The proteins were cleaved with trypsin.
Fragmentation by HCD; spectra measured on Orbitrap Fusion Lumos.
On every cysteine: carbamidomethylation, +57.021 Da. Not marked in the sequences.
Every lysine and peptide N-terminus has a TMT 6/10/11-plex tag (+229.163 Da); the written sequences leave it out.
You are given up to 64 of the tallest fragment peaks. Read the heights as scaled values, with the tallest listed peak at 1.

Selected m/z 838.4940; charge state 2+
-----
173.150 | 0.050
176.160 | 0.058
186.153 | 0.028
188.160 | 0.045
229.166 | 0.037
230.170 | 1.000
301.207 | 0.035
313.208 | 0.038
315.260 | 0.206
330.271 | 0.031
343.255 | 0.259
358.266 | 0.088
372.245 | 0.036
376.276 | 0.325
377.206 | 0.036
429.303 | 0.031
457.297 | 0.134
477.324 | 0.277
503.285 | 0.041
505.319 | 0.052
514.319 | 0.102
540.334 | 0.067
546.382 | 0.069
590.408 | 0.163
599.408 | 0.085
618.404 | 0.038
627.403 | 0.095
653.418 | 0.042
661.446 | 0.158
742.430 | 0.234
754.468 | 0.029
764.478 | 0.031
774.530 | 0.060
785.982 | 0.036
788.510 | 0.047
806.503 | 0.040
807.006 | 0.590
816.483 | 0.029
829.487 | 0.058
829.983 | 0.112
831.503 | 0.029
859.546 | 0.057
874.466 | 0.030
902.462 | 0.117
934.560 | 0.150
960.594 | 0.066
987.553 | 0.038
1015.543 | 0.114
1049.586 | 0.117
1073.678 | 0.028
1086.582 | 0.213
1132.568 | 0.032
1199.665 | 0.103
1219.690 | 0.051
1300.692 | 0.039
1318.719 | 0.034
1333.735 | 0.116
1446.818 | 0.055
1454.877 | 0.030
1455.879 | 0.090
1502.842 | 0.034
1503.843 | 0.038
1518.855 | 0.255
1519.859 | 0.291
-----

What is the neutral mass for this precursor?
Computed: 1674.973 Da. Method: (m/z − 1.00728) × 2.

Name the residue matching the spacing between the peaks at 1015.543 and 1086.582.
It works out to 71.039, which fits alanine (A) (residue mass 71.037).

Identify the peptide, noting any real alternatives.
INGIDCLAITK
Match confidence: firm, 99%

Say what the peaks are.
{"230.170": "cleaved tag", "376.276": "y1", "477.324": "y2", "343.255": "b1", "742.430": "b5", "1086.582": "b8", "315.260": "a1", "590.408": "y3", "661.446": "y4", "934.560": "y6", "457.297": "b2", "1049.586": "y7", "902.462": "b6", "1333.735": "y10", "1015.543": "b7", "829.983": "p-NH3^2", "1199.665": "b9", "514.319": "b3", "627.403": "b4", "358.266": "y1-H2O", "599.408": "a4", "774.530": "y5", "829.487": "p-H2O^2", "1219.690": "y9", "987.553": "a7", "429.303": "a2", "874.466": "a6"}
Likely also present: M(+15.99)VQLTAGLLEK, charge 2, m/z 839.00; its peaks: y2 505.319, y3 618.404, y5 788.510, y6 859.546, y7 960.594, y8 1073.678